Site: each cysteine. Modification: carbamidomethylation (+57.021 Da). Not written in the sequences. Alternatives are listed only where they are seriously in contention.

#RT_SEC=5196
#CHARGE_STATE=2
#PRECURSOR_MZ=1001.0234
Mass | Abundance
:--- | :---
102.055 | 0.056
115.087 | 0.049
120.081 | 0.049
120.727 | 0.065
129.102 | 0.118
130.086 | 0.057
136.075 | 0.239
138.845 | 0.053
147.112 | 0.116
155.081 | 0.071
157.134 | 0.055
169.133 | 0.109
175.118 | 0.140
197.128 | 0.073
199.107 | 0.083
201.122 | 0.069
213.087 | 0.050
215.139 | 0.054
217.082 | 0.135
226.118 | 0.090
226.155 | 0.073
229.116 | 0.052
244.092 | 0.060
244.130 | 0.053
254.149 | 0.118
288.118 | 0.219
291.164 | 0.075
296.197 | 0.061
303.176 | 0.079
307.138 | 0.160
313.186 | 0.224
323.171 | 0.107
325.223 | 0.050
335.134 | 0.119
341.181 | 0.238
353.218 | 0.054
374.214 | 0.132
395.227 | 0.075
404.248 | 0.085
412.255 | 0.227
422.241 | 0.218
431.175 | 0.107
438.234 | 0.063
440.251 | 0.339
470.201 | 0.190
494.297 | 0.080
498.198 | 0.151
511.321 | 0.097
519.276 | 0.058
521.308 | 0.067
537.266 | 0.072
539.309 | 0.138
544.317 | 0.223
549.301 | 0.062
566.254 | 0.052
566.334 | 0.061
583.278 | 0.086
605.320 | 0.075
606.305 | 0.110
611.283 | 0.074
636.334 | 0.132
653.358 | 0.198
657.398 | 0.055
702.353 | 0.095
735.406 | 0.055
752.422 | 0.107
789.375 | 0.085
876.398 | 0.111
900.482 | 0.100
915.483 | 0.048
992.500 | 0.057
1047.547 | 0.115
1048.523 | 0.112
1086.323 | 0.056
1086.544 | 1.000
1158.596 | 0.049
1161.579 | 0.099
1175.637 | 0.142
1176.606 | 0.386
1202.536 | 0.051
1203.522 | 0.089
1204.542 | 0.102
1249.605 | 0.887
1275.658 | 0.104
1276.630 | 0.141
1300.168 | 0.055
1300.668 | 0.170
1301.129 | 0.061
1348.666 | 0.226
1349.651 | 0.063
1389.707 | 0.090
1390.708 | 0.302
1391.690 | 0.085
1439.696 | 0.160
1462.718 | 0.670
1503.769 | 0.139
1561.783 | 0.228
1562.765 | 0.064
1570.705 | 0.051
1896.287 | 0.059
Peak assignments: 120.081 [F immonium], 129.102 [y1-18], 130.086 [y1-17], 136.075 [Y immonium], 147.112 [y1], 155.081 [internal-GP], 169.133 [internal-PV-28], 197.128 [internal-PV], 201.122 [internal-LS], 226.118 [b3-18], 244.130 [b3], 254.149 [internal-GPV], 291.164 [y3], 296.197 [internal-PVV], 313.186 [a4], 323.171 [b4-18], 341.181 [b4], 353.218 [internal-GPVV], 412.255 [a5], 422.241 [b5-18], 438.234 [y4], 440.251 [b5], 511.321 [a6], 521.308 [b6-18], 539.309 [b6], 636.334 [b7-17], 653.358 [b7], 702.353 [y6], 735.406 [b8-17], 752.422 [b8], 789.375 [y7], 876.398 [y8], 915.483 [b9], 992.500 [p-17^2], 1086.544 [y10], 1249.605 [y11], 1348.666 [y12], 1462.718 [y13], 1561.783 [y14]
Ranked matches:
#1 VSGPVVNVYPLSSYTFGSK (confidence 0.99)
Molecular formula: C93H141N21O28; Monoisotopic mass: 2000.0255 Da; Precursor error: +3.4 ppm; Protein match: Pre-mRNA cleavage factor Im 25 kDa subunit (AXG93_3825s1180, A0A176W816); Location: 2-20; Precursor neutral mass: 2000.032 Da
Probably co-isolated: DSIDMYDNFDQIGLAQR (2+), giving 175.118 [y1], 303.176 [y2], 374.214 [y3], 431.175 [b4], 544.317 [y5], 657.398 [y6], 900.482 [y8], 1276.630 [y11], 1439.696 [y12]

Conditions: Sample organism: Marchantia polymorpha. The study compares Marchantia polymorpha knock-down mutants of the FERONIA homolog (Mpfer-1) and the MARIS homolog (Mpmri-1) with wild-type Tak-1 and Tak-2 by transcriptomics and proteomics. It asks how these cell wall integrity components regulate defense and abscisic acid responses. Protease: trypsin. Instrument used: Q Exactive Plus. Fragmentation used: HCD.